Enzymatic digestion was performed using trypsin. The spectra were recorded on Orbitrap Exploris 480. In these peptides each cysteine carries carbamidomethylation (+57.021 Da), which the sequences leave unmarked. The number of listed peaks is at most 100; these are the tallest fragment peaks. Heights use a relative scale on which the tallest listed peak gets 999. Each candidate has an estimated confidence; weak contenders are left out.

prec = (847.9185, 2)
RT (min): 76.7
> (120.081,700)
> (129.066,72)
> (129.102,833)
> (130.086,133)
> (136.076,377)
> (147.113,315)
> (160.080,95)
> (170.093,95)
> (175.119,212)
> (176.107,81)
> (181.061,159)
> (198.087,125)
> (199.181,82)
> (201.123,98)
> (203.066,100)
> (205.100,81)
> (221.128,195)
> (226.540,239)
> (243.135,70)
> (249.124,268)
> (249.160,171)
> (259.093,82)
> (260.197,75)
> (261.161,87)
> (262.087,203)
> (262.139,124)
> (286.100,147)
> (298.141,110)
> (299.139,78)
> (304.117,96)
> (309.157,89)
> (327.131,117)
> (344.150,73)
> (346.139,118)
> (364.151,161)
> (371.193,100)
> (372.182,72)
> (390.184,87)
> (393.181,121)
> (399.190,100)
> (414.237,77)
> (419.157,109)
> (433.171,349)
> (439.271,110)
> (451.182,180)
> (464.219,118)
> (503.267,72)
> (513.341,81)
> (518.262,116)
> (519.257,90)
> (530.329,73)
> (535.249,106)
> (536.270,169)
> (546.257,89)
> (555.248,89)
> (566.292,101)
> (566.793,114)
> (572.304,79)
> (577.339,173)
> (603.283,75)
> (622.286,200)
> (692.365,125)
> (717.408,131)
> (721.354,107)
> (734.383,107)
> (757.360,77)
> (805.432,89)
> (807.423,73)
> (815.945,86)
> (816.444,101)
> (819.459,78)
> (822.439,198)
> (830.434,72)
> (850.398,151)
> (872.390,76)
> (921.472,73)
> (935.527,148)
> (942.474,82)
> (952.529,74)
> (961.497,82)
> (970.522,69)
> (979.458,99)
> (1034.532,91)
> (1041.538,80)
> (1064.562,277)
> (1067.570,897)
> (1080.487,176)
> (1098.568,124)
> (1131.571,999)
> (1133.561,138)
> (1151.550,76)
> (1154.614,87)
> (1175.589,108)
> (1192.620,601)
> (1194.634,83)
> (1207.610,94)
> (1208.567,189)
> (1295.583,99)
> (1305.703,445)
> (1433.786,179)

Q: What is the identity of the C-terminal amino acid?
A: Lysine, written K.

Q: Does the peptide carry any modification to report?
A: Yes (oxidation on M12).

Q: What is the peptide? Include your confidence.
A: FTDSLPNDIDGM(ox)ILK 99%

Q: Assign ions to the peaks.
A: 120.081 -> immonium F, 129.102 -> y1-H2O+, 130.086 -> y1-NH3+, 147.113 -> y1+, 221.128 -> a2+, 249.124 -> b2+, 260.197 -> y2+, 304.117 -> int(TDS), 327.131 -> int(PND), 346.139 -> b3-H2O+, 364.151 -> b3+, 433.171 -> b4-H2O+, 451.182 -> b4+, 513.341 -> y5-CH4SO+, 546.257 -> b5-H2O+, 566.292 -> y10++, 566.793 -> y10++ iso1, 577.339 -> y5+, 692.365 -> y6+, 757.360 -> b7-H2O+, 970.522 -> y9-CH4SO+, 1067.570 -> y10-CH4SO+, 1131.571 -> y10+

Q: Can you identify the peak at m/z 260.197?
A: You are looking at y2+ at m/z 260.197, which corresponds to the last 2 residues (LK), charge 1+.

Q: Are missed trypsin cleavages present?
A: No missed sites.

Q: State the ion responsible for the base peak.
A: m/z 1131.571 is due to y10+, that is, the last 10 residues (PNDIDGMILK), charge 1+.

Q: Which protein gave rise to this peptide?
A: DUF1722 domain-containing protein (Ferpe_1642, H9UDV7), residues 90 to 104.